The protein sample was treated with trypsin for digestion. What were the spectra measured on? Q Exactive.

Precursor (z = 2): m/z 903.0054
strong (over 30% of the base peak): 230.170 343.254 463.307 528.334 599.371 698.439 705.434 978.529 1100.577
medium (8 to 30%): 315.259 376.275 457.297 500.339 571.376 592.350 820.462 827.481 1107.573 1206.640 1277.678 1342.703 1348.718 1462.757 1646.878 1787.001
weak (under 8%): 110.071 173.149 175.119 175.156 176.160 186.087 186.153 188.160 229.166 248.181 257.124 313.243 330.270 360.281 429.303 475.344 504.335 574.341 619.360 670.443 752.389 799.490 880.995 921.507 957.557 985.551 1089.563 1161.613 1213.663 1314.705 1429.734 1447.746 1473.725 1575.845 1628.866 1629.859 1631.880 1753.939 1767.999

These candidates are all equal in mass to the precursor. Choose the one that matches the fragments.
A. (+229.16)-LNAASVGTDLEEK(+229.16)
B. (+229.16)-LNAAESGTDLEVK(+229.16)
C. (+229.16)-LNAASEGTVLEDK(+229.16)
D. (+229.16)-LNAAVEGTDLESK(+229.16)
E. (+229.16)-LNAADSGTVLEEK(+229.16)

Final answer: D, (+229.16)-LNAAVEGTDLESK(+229.16). How many b and y ions does each candidate match? 10 for A, 11 for B, 11 for C, 23 for D and 10 for E.

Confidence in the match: 0.99
Ion assignments:
  186.087 int NA
  230.170 tag ion
  257.124 int NAA
  315.259 a1
  343.254 b1
  376.275 y1
  429.303 a2
  457.297 b2
  463.307 y2
  500.339 a3
  528.334 b3
  571.376 a4
  574.341 y3-H2O
  592.350 y3
  599.371 b4
  670.443 a5
  698.439 b5
  705.434 y4
  799.490 a6
  820.462 y5
  827.481 b6
  921.507 y6
  957.557 a8
  978.529 y7
  985.551 b8
  1089.563 y8-H2O
  1100.577 b9
  1107.573 y8
  1206.640 y9
  1213.663 b10
  1277.678 y10
  1314.705 a11
  1342.703 b11
  1348.718 y11
  1429.734 b12
  1462.757 y12